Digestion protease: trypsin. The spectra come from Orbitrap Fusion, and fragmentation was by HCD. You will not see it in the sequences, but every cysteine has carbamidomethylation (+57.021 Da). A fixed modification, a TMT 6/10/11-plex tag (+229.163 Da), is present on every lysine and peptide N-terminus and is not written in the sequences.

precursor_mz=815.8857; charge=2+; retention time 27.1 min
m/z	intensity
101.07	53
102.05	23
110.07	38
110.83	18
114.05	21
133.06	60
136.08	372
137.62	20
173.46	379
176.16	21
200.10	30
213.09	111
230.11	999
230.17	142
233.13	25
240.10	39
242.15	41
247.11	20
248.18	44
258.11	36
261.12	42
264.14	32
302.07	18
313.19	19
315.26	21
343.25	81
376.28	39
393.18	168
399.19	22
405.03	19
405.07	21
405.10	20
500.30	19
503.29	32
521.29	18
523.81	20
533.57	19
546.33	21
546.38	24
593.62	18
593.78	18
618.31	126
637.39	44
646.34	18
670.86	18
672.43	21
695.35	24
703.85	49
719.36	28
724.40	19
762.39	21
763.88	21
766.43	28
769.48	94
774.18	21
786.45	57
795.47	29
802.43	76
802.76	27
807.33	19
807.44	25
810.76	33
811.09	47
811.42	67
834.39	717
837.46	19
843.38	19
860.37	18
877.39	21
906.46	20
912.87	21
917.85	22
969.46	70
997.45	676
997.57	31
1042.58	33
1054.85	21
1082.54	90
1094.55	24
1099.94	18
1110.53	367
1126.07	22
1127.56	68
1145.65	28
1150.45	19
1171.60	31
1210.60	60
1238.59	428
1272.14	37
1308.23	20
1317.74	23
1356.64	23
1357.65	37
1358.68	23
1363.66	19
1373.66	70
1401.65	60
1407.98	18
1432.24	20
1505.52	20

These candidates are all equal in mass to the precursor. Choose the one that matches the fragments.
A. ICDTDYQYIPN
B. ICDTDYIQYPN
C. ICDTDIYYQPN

Final answer: B, ICDTDYIQYPN. Number of matched b and y ions: 9 for A, 12 for B and 9 for C.

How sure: 99%
Matched peaks: 101.07 [Q immonium], 133.06 [y(1)], 136.08 [Y immonium], 213.09 [y(2)-NH3], 230.11 [y(2)], 230.17 [whole tag], 233.13 [int YP-CO], 242.15 [int IQ], 261.12 [int YP], 315.26 [a(1)], 343.25 [b(1)], 393.18 [y(3)], 503.29 [b(2)], 618.31 [b(3)], 719.36 [b(4)], 834.39 [b(5)], 969.46 [a(6)], 997.45 [b(6)], 1082.54 [a(7)], 1110.53 [b(7)], 1210.60 [a(8)], 1238.59 [b(8)], 1373.66 [a(9)], 1401.65 [b(9)]